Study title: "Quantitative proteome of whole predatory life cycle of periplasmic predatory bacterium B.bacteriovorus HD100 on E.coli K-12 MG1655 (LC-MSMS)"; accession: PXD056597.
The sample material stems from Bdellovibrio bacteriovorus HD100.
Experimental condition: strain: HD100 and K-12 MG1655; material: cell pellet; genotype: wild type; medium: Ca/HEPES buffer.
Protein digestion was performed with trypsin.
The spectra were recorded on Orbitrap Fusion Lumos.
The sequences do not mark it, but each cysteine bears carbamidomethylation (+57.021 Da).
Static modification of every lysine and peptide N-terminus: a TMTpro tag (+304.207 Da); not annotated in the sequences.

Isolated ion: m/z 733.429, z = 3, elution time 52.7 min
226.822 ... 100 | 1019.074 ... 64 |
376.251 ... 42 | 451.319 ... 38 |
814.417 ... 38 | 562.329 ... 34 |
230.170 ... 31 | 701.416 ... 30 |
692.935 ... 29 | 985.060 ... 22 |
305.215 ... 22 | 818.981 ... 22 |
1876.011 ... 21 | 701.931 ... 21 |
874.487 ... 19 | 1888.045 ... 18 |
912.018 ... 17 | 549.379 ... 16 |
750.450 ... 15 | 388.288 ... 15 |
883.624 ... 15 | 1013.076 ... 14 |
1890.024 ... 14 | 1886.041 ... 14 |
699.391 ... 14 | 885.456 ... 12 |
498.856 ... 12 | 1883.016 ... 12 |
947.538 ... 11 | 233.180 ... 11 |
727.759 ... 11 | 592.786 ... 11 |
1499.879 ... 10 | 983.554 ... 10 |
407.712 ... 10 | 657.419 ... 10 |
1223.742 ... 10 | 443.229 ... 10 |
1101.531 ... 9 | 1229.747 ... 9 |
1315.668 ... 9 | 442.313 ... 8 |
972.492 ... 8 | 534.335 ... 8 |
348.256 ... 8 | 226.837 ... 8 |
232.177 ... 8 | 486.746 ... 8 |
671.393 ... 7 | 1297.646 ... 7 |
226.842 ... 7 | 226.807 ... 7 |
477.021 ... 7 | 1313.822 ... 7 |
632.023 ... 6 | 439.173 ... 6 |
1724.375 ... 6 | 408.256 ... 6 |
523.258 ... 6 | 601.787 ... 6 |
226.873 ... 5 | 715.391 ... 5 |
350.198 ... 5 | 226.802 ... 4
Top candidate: AWHDASETIKK - 99%
Molecular formula: C81[13C]21H163N19[15N]6O27 | Monoisotopic mass: 2197.2677 Da | From protein: Alkyl hydroperoxide reductase C (ahpC, Q6MK92) | Organism: Bdellovibrio bacteriovorus | Neutral mass: 2197.265 Da
Annotated peaks: tag ion 305.215; a1 348.256; b3++ 350.198; b1 376.251; b4++ 407.712; internal-WHD 439.173; y2++ 442.313; b5++ 443.229; y1 451.319; b6++ 486.746; y3++ 498.856; a2 534.335; y4++ 549.379; b2 562.329; b8-H2O++ 592.786; b8++ 601.787; y6++ 657.419; a3 671.393; y7++ 692.935; b3 699.391; p-NH3+++ 727.759; y8++ 750.450; b4 814.417; y9++ 818.981; b10++ 874.487; y2 883.624; b5 885.456; y10++ 912.018; b6 972.492; b7 1101.531; b9-H2O 1297.646; y6 1313.822; b9 1315.668; y8 1499.879